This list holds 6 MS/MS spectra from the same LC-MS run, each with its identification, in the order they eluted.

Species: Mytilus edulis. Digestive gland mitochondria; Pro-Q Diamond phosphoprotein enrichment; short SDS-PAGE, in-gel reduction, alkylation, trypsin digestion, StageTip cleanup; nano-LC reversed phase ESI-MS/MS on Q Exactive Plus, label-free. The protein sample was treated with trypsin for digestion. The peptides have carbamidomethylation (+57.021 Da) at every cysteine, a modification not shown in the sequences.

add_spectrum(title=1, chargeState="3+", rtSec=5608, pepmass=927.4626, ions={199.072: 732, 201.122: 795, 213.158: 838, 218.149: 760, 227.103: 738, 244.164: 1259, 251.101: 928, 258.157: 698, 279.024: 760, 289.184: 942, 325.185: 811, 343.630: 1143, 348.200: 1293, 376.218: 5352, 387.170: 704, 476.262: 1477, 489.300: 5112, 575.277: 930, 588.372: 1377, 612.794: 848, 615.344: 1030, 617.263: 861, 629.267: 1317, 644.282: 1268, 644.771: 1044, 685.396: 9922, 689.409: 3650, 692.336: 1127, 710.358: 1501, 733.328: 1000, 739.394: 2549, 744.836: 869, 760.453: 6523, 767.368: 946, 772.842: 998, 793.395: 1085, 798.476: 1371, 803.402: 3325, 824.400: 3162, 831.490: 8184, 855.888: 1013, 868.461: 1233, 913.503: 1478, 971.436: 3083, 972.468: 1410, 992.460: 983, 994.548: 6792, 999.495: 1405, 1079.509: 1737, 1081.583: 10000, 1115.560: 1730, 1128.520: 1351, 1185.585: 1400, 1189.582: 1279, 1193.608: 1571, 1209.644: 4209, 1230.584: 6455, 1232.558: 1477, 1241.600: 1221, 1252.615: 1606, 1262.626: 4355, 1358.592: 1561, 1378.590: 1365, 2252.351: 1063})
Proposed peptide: LVPLHQSFGGM[Oxidation]SGDGAQSYAATVISAAK picked at isotope +1 - probable
Modified residues: oxidation on M11; Monoisotopic mass: 2778.3647 Da; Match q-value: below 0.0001; Precursor neutral mass: 2779.366 Da (M+1 peak); Residues the ladder does not order: L1-V2, P3-A16, A27-K28
Peak annotations:
1081.583 y11
831.490 y9
994.548 y10
760.453 y8
376.218 y4
489.300 y5
1209.644 y12
689.409 y7
1252.615 b12-18
710.358 int. PLHQSF
476.262 int. PLHQ
588.372 y6
348.200 int. PLH
289.184 y3
251.101 int. SY
213.158 b2
201.122 y2-17
218.149 y2

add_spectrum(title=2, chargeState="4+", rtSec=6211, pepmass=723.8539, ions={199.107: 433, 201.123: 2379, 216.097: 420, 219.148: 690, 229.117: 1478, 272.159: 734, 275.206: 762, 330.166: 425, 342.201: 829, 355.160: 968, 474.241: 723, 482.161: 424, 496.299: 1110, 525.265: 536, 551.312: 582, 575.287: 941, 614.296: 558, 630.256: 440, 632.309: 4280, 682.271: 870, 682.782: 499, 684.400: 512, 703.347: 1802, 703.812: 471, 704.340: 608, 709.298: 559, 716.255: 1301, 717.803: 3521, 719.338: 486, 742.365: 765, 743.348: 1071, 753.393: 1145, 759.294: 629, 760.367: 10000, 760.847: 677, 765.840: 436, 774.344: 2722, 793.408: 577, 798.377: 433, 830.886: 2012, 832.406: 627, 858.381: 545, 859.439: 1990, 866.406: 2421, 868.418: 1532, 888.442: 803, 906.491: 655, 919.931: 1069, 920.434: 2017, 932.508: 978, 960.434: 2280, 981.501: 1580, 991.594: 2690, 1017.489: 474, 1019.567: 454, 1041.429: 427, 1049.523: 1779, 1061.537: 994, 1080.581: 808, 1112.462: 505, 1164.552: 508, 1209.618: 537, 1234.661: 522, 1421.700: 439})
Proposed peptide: FSHDNDPEVAHNAILAMGLVGAGTNNAR picked at isotope +1 - secure
Modified residues: none; Monoisotopic mass: 2890.3780 Da; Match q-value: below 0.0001; Precursor neutral mass: 2891.386 Da (M+1 peak); Residues the ladder does not order: F1-D6, P7-V9, H11-A13, M17-G18, N25-R28
Peak annotations:
760.367 y8
632.309 y6
717.803 b13(2+)
774.344 b14(2+)
866.406 b16(2+)
201.123 int. EV-28
960.434 b18(2+)
830.886 b15(2+)
859.439 y9
703.347 y7
229.117 int. EV
716.255 b6
743.348 y8-17
575.287 y5
474.241 y4
614.296 y6-18
1112.462 b10
719.338 precursor-17(4+)
1041.429 b9
482.161 int. HDND
216.097 int. TN

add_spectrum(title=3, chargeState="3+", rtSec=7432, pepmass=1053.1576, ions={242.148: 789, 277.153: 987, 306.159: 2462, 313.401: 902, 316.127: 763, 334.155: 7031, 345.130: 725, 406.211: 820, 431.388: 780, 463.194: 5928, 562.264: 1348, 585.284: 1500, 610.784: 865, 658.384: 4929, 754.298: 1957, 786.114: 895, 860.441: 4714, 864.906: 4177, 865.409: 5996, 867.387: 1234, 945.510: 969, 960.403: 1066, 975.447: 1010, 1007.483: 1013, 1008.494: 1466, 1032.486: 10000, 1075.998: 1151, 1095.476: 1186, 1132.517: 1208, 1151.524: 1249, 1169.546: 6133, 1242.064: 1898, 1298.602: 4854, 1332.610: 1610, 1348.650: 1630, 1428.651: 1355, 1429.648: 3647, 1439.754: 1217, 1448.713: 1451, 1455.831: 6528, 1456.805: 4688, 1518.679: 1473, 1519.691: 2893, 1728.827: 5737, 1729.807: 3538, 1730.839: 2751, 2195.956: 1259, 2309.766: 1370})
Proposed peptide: FWEVISDEHGIDPIGEYHGDSDLQLER picked at isotope +1 - probable
Modified residues: none; Monoisotopic mass: 3155.4472 Da; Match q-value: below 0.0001; Precursor neutral mass: 3156.451 Da (M+1 peak); Residues the ladder does not order: F1-W2, I5-E8, G10-D12, P13-I14, G15-E16, G19-D20, S21-D22, L23-R27
Peak annotations:
1032.486 y9
334.155 b2
1169.546 y10
865.409 y15(2+) isotope
463.194 b3
1728.827 y15
658.384 y5
860.441 y7
864.906 y15(2+)
1429.648 b12 isotope
1519.691 y13 isotope
306.159 a2
1332.610 y11
585.284 y10(2+)
1518.679 y13
1428.651 b12
562.264 b4
1151.524 y10-18
1075.998 y19(2+)
1007.483 y18(2+)
242.148 int. LQ
316.127 int. WE

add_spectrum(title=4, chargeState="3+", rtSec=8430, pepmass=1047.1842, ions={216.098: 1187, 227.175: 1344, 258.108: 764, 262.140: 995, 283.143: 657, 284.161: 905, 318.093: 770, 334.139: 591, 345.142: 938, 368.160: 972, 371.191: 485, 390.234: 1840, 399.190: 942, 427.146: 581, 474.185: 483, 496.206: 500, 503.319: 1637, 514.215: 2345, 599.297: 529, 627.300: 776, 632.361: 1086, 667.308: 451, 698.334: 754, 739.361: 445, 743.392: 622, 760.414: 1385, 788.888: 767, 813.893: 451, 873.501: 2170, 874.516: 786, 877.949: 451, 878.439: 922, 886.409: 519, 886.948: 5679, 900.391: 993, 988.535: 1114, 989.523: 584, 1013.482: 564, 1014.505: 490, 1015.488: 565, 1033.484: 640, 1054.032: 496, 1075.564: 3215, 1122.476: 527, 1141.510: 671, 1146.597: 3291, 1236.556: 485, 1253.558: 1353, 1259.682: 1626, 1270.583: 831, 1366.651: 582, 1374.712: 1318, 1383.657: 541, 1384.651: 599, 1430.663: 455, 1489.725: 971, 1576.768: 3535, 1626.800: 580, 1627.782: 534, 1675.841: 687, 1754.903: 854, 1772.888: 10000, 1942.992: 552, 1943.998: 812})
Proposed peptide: LLSQEEGEFYGIPVSDDLASDIQEIKDK picked at isotope +1 - secure
Modified residues: none; Monoisotopic mass: 3137.5292 Da; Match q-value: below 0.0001; Precursor neutral mass: 3138.531 Da (M+1 peak); Residues the ladder does not order: S3-E8, D27-K28
Peak annotations:
1772.888 y16
886.948 y16(2+)
1576.768 y14
1146.597 y10
1075.564 y9
514.215 int. PVSDD
873.501 y7
390.234 y3
503.319 y4
1259.682 y11
760.414 y6
1253.558 b11
227.175 b2
1374.712 y12
216.098 int. SQ
988.535 y8
632.361 y5
262.140 y2
368.160 int. FYG
1489.725 y13
399.190 int. PVSD
345.142 int. SQE
878.439 y16-17(2+)
284.161 int. PVS
1943.998 y18 isotope
627.300 int. PVSDDL
318.093 int. SDD
788.888 y14(2+)
258.108 int. QE
1675.841 y15
1033.484 b9
743.392 y6-17
334.139 int. GEF
1366.651 b12
1942.992 y18
886.409 b8
371.191 int. IQE
474.185 int. SQEE
877.949 y16-18(2+)
739.361 b7-18

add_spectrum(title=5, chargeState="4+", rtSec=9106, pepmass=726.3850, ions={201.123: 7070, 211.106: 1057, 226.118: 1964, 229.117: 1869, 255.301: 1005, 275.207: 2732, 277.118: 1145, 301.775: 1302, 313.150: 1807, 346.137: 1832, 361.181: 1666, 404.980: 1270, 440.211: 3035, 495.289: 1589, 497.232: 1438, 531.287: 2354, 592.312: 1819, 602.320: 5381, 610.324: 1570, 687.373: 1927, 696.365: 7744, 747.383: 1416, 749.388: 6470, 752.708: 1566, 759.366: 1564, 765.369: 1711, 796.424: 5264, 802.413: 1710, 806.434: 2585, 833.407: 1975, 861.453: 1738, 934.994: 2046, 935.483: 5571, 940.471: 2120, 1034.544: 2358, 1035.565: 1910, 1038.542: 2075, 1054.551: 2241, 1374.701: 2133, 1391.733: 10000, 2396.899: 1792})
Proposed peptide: LGPGGLDPVEVFESLPQILKDCFDKK picked at isotope +1 - probable
Modified residues: only the fixed ones; Monoisotopic mass: 2900.4994 Da; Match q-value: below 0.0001; Precursor neutral mass: 2901.511 Da (M+1 peak); Residues the ladder does not order: L1-L6, P8-V9, F12-E13, S14-L15, P16-L19, K20-D24
Peak annotations:
1391.733 y11
696.365 y11(2+)
201.123 int. SL
935.483 b10
796.424 y13(2+)
440.211 int. PGGLD
275.207 y2
806.434 b9
1034.544 b11
531.287 y13(3+)
1374.701 y11-17
940.471 y7
226.118 int. PQ
687.373 y11-18(2+)
229.117 int. LD
592.312 b7-18
495.289 b6
610.324 b7
277.118 int. FE

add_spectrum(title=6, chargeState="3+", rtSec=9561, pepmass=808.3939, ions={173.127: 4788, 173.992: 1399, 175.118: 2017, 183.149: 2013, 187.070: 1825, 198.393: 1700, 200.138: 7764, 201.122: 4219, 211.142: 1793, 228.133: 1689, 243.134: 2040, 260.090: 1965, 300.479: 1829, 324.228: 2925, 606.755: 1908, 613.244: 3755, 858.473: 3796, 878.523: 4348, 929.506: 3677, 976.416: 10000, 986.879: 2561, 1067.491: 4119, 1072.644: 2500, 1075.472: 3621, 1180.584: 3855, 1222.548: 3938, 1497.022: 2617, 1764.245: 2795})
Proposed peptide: NIASGGAAGAMSLVFVYSLDYCR picked at isotope +1 - probable
Modified residues: only the fixed ones; Monoisotopic mass: 2421.1457 Da; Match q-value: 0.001; Precursor neutral mass: 2422.160 Da (M+1 peak); Residues the ladder does not order: N1-I2, A3-V14, Y17-L19, D20-C22
Peak annotations:
976.416 y7
200.138 a2
1222.548 y9
613.244 y4
1075.472 y8
175.118 y1
228.133 b2